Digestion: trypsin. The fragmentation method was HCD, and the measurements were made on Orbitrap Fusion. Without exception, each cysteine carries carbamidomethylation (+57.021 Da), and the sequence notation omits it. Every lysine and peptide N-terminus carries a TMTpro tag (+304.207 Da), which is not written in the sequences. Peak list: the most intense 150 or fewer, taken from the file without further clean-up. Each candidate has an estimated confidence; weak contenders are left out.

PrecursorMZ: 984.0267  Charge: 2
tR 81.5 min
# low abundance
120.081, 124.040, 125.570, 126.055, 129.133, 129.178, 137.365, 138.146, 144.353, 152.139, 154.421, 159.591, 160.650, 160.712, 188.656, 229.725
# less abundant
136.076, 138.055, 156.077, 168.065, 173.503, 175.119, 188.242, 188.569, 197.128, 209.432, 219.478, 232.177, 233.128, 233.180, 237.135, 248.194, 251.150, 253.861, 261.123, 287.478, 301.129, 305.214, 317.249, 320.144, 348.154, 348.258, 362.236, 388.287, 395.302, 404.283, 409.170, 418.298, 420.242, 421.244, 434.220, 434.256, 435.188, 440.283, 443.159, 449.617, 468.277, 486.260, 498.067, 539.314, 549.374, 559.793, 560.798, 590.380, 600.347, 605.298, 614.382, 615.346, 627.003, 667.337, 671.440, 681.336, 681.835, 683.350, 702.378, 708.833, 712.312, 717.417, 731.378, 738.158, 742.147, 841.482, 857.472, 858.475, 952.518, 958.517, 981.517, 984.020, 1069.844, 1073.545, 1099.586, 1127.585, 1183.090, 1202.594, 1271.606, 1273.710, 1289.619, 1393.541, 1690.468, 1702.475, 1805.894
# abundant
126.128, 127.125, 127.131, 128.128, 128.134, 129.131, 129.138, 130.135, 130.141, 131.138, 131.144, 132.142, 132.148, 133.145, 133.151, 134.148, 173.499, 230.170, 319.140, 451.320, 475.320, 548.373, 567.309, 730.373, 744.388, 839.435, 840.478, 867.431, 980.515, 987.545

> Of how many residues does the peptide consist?
Length: 10 residues.

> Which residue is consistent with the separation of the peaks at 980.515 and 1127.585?
The interval measures 147.070 and matches phenylalanine (F), residue mass 147.068.

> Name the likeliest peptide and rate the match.
1) DFYHLFPEYK, probability 99%

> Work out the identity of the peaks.
| m/z | ion |
|---|---|
| 120.081 | Imm-F |
| 126.128 | reporter |
| 127.125 | reporter |
| 127.131 | reporter |
| 128.128 | reporter |
| 128.134 | reporter |
| 129.131 | reporter |
| 129.133 | reporter |
| 129.138 | reporter |
| 130.135 | reporter |
| 130.141 | reporter |
| 131.138 | reporter |
| 131.144 | reporter |
| 132.142 | reporter |
| 132.148 | reporter |
| 133.145 | reporter |
| 133.151 | reporter |
| 134.148 | reporter |
| 136.076 | Imm-Y |
| 305.214 | intact tag |
| 420.242 | b1 |
| 421.244 | b1 13C |
| 451.320 | y1 |
| 539.314 | a2 |
| 567.309 | b2 |
| 614.382 | y2 |
| 702.378 | a3 |
| 730.373 | b3 |
| 731.378 | b3 13C |
| 839.435 | a4 |
| 840.478 | y4 |
| 841.482 | y4 13C |
| 867.431 | b4 |
| 952.518 | a5 |
| 980.515 | b5 |
| 981.517 | b5 13C |
| 987.545 | y5 |
| 1099.586 | a6 |
| 1127.585 | b6 |

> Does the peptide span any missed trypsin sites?
Zero.

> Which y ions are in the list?
y1, y2, y4 and y5.

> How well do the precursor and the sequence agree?
From the calculated m/z, 984.0316, an error of -4.9 ppm follows.